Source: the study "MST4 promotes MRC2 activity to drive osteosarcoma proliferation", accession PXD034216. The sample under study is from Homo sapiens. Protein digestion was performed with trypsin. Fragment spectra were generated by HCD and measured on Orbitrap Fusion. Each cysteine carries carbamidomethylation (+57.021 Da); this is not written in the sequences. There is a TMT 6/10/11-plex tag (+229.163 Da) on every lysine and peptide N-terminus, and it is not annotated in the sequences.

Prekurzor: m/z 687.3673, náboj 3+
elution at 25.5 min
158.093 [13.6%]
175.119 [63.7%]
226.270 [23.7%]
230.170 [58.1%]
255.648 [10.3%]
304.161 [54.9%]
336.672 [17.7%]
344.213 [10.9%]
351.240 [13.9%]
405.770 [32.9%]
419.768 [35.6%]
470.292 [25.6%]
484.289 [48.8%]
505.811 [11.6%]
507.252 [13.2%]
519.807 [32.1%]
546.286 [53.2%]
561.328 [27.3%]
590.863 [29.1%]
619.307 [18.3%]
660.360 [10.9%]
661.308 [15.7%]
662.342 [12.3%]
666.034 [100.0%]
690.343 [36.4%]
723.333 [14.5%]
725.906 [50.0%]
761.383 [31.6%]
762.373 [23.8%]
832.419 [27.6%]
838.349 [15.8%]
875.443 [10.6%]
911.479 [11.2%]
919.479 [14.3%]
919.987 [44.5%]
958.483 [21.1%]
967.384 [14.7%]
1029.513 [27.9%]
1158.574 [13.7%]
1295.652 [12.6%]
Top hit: NKHEAM[Oxidation]ITDLEER
Certainty: confident, 99%
Could also be: -
Mods: oxidation on M6 | Molecular formula: C81[13C]8H148N22[15N]2O29S | Calculated monoisotopic mass: 2059.0774 Da | Precursor mass error: +1.3 ppm | Intensity explained: 51% | Backbone bonds with an ion: 10 of 12 | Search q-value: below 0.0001 | Protein: Myosin-9 (MYH9, P35579) | Position in protein: 1023-1035 | Species: Homo sapiens | Measured neutral mass: 2059.080 Da
Matched peaks: y1 (175.119), y2 (304.161), y4 (546.286), y5 (661.308), y7 (875.443), b1 (344.213), b2(2+) (351.240), b3(2+) (419.768), b4(2+) (484.289), b5(2+) (519.807), y1-17 (158.093), y8-64 (958.483), y9-64 (1029.513), parent-64(3+) (666.034), cleaved tag (230.170)